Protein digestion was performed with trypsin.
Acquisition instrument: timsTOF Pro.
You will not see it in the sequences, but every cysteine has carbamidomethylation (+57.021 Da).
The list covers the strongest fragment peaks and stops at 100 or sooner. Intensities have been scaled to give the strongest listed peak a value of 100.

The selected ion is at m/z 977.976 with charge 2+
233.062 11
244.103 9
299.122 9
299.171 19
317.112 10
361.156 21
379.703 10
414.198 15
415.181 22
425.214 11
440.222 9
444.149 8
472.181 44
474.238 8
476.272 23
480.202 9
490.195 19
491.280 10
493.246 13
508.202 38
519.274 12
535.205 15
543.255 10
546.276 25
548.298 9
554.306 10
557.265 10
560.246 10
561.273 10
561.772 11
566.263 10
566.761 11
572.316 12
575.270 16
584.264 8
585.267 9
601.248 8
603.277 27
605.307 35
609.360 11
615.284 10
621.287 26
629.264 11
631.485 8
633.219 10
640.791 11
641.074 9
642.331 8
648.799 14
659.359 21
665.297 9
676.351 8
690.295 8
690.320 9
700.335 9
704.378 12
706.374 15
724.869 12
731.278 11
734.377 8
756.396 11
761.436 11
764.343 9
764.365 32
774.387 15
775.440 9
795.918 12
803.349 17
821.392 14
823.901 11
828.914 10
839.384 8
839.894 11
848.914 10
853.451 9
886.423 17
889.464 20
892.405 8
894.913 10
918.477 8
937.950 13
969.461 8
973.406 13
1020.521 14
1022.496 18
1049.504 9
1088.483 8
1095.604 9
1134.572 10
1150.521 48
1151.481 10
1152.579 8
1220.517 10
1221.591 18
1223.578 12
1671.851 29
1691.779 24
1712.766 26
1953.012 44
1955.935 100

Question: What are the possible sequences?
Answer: ENYTILSNMNAVEETVK - very high, 99%

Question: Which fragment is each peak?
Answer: 508.20 [b4+], 605.31 [y5+], 603.28 [b5-H2O+], 621.29 [b5+], 1691.78 [b15-H2O+], 476.27 [y4+], 889.46 [y8+], 490.20 [b4-H2O+], 1221.59 [y11+], 706.37 [a6+], 821.39 [b7+], 1020.52 [y9+], 704.38 [y6+], 969.46 [p-NH3++], 734.38 [b6+]

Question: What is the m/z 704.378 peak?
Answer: The ion observed at m/z 704.378 is y6+. It represents the last 6 residues (VEETVK), charge 1+.

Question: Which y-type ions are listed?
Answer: y4, y5, y6, y8, y9 and y11.

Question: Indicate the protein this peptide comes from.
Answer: Aminopeptidase 1 (ape1, Q9USX1), residues 172 to 188.

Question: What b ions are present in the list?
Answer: b4, b5, b6 and b7.